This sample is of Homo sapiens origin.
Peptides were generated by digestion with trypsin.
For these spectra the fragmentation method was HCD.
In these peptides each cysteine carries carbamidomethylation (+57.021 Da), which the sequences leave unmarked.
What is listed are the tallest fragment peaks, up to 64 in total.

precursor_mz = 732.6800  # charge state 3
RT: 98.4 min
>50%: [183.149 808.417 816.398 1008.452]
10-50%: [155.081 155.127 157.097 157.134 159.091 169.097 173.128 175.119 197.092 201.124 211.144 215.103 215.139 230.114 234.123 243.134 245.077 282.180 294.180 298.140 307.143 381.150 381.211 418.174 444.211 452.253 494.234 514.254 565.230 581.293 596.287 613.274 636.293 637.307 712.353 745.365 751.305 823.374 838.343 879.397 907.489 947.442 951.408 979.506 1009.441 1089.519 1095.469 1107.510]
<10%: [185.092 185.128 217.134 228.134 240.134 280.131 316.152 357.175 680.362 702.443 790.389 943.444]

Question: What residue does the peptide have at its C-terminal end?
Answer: K = lysine.

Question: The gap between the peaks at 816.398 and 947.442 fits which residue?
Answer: With a residue mass of 131.040, methionine (M) matches the gap of 131.044.

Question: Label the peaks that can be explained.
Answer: 307.143 is y2, 565.230 is y4, 751.305 is y5, 838.343 is y6, 951.408 is y7, 1008.452 is y8, 1107.510 is y9, 381.150 is b3, 494.234 is b4, 745.365 is b7, 816.398 is b8, 947.442 is b9, 1089.519 is b11, 418.174 is y3-H2O, 228.134 is internal-AVG, 159.091 is W immonium

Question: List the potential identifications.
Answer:
  [Carbamyl]-EAHLPPGAMAAVGLSWEECK: 99%